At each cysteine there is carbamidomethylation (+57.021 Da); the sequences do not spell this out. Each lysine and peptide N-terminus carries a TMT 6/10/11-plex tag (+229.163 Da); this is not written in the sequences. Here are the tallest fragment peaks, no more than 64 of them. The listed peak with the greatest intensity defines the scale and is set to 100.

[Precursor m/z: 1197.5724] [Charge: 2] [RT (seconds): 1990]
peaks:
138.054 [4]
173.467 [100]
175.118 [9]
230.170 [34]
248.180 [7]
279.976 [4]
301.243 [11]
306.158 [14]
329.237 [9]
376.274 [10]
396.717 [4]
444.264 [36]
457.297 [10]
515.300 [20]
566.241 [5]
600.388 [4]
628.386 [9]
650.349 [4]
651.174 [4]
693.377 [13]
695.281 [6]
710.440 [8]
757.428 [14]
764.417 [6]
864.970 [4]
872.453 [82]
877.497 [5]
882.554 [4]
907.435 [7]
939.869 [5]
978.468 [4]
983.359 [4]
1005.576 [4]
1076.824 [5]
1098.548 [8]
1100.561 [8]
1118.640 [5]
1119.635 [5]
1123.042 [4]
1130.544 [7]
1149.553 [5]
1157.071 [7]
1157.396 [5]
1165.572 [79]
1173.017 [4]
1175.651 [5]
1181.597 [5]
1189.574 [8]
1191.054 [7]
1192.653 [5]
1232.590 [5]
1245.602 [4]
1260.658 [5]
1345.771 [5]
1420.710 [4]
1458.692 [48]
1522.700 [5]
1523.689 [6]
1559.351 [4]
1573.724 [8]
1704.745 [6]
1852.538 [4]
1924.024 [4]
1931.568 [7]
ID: VDALEDPEM[Oxidation]LELVEMEMR [0.99]
Modifications: oxidation on M9; Elemental formula: C98[13C]4H169N22[15N]O36S3; Share of listed intensity explained: 56%; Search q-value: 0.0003; Protein: Elongation factor Tu (CTHT_0065730, G0SGB5); Position in protein: 180-197; Order taken from the database: P7-E8, L10-E11, L12-V13, M15-E16
Peak annotations: y_1+ = 175.118, y_2+ = 306.158, y_4+ = 566.241, y_5+ = 695.281, y_7+ = 907.435, y_9+ = 1149.553, y_12+ = 1522.700, b_1+ = 329.237, b_2+ = 444.264, b_3+ = 515.300, b_4+ = 628.386, b_5+ = 757.428, b_6+ = 872.453, b_8+ = 1098.548, y_10-CH4SO+ = 1232.590, y_12-CH4SO+ = 1458.692, y_13-CH4SO+ = 1573.724, a_1+ = 301.243, a_4+ = 600.388, precursor-CH4SO++ = 1165.572, tag ion = 230.170

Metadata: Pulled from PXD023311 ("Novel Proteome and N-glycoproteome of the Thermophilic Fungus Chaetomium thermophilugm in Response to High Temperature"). Sample organism: Thermochaetoides thermophila. Conditions of this sample: strain: CGMCC 3.17990; material: mycelium; medium: CCM medium; time: 3 days growth; temperature: 30, 50 and 55 °C mixed in one TMT set; fraction: 1. Digestion: trypsin. Acquisition: HCD on Q Exactive Plus.